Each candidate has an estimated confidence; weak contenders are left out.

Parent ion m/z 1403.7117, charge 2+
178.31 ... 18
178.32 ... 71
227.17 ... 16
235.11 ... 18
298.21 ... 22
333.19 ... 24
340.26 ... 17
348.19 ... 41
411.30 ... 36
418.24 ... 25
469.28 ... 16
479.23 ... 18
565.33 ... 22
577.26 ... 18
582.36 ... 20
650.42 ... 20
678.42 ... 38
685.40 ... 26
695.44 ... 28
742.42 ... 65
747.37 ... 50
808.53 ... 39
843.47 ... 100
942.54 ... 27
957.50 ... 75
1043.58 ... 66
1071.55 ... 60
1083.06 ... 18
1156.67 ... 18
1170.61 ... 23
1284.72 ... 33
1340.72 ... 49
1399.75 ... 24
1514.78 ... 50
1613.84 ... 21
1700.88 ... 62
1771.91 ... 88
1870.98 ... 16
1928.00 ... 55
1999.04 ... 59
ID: YALMYPQQTEQLGLVNPIGLEDWK
Confidence: 90%
Runners-up: -
Modified residues: none
Molecular formula: C129H196N30O38S
Precursor mass error: +1.5 ppm
Cleavages seen: 11 of 23
Measured neutral mass: 2805.409 Da
Stretches of unproven order: Y1-A2, P6-L12, G13-L14, P17-I18, G19-L20, E21-D22, W23-K24
Matched peaks: 333.19 is y2+, 577.26 is y4+, 747.37 is y6+, 957.50 is y8+, 1071.55 is y9+, 1170.61 is y10+, 1340.72 is y12+, 1083.06 is y19++, 235.11 is b2+, 348.19 is b3+, 479.23 is b4+

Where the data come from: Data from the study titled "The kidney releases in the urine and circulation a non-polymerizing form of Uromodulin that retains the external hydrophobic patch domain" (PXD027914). Recorded for this sample: organism: Homo sapiens; method: Orbitrap Fusion Lumos, trypsin digest, EThcD. Protein digestion was performed with trypsin. MS2 fragmentation method: HCD.